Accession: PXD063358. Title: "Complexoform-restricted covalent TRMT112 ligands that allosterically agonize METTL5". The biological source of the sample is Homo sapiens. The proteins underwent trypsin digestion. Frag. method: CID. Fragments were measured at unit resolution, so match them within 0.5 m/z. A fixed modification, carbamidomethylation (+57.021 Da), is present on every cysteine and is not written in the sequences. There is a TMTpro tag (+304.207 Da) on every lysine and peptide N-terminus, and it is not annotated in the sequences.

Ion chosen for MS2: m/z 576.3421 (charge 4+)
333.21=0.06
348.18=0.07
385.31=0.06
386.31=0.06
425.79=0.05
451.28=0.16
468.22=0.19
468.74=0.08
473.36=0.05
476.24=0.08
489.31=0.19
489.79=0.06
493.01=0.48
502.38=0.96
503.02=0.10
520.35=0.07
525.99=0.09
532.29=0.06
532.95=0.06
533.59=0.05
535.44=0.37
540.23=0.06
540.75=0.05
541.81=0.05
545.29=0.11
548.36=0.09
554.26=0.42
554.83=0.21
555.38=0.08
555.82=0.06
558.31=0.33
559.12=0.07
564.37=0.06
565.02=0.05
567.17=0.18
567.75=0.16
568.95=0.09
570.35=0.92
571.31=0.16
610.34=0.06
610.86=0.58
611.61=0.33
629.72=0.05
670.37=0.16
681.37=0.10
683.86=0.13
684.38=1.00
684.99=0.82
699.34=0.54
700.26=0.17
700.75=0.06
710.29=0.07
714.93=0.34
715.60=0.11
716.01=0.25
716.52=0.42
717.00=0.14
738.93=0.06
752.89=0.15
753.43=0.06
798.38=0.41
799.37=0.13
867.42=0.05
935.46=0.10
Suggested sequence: KIQELFHVEPGLQR
Probability: 0.99
PTMs: only the fixed ones | Mass error: -2.7 ppm | Cleavages seen: 9 of 13 | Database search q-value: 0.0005 | From protein: E3 ubiquitin-protein ligase UHRF1 (UHRF1, Q96T88)
Ions assigned: 425.79 b2^2+, 468.22 y8^2+, 473.36 y4, 489.79 b3^2+, 502.38 b7^3+, 535.44 b8^3+, 541.81 y9^2+, 554.26 b4^2+, 570.35 y5, 571.31 y5 iso1, 610.86 b5^2+ or b10^3+, 681.37 y6-H2O, 684.38 b6^2+, 699.34 y6, 700.26 y6 iso1, 752.89 b7^2+, 798.38 y7, 799.37 y7 iso1, 935.46 y8